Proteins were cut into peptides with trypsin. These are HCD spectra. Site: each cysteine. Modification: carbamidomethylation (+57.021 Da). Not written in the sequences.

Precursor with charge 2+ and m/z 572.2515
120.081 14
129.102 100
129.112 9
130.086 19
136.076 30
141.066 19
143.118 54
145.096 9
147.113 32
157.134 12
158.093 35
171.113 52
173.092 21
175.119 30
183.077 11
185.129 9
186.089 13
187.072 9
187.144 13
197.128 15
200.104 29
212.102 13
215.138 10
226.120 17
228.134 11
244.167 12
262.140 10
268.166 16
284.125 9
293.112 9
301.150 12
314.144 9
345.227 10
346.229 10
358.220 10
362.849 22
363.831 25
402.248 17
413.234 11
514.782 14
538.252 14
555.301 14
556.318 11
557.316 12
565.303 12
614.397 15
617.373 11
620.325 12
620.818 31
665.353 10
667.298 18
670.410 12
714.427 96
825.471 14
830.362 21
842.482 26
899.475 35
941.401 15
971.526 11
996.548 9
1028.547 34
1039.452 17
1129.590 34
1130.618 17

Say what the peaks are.
y1-H2O at 129.102, a2 at 158.093, y1 at 147.113, Y immonium at 136.076, y6 at 830.362, y1-NH3 at 130.086, y5 at 667.298, y7-NH3 at 941.401, y4 at 538.252, F immonium at 120.081, b2 at 186.089, y2 at 262.140, b3 at 314.144

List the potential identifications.
NAQYEEFDK
Estimated confidence: very strong, 99%

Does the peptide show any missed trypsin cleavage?
Missed cleavages: none.

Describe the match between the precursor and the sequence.
Computed m/z 572.2513, giving +0.4 ppm error.